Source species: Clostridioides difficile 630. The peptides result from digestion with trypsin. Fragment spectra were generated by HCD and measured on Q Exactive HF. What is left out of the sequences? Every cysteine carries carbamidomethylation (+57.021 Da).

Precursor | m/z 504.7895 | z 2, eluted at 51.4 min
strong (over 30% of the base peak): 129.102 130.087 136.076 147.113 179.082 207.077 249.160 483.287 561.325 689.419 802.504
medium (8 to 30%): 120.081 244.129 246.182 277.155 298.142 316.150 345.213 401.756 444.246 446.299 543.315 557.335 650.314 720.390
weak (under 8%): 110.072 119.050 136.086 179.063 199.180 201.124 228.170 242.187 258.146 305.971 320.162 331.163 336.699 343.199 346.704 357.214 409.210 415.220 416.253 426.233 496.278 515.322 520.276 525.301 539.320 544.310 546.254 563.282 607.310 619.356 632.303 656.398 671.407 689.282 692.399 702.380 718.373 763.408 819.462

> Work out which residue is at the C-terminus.
Residue: lysine (K).

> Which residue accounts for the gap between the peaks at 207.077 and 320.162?
Peak-to-peak difference 113.085; matches leucine or isoleucine (L/I), residue mass 113.084.

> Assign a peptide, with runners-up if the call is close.
(+43.01)-YLKDSIVK
Estimated confidence: probable, 90%
Could also be: none in contention

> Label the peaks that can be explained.
y1-H2O at 129.102, y1-NH3 at 130.087, immonium Y at 136.076, y1 at 147.113, a1 at 179.082, int(SI) at 201.124, b1 at 207.077, y2-H2O at 228.170, int(LK) at 242.187, int(KD) at 244.129, y2 at 246.182, int(DSI-H2O) at 298.142, int(DSI) at 316.150, b2 at 320.162, int(KDS) at 331.163, y6-NH3 2+ at 336.699, y6 2+ at 345.213, int(LKD) at 357.214, y7 2+ at 401.756, int(DSIV) at 415.220, int(LKDS) at 444.246, y4 at 446.299, precursor-NH3 2+ at 496.278, y5-H2O at 543.315, b4-NH3 at 546.254, y5 at 561.325, b4 at 563.282, b5-H2O at 632.303, b5 at 650.314, y6-H2O at 671.407, y6 at 689.419, b6 at 763.408, y7 at 802.504

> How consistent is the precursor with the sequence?
Referenced to the computed m/z of 504.7898, the error is -0.7 ppm.

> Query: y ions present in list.
y1, y2, y4, y5, y6 and y7.

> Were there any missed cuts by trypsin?
1 left uncut: after K3.

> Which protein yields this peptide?
Pyruvate:ferredoxin oxidoreductase (pfo, Q183B6), residues 580 to 587.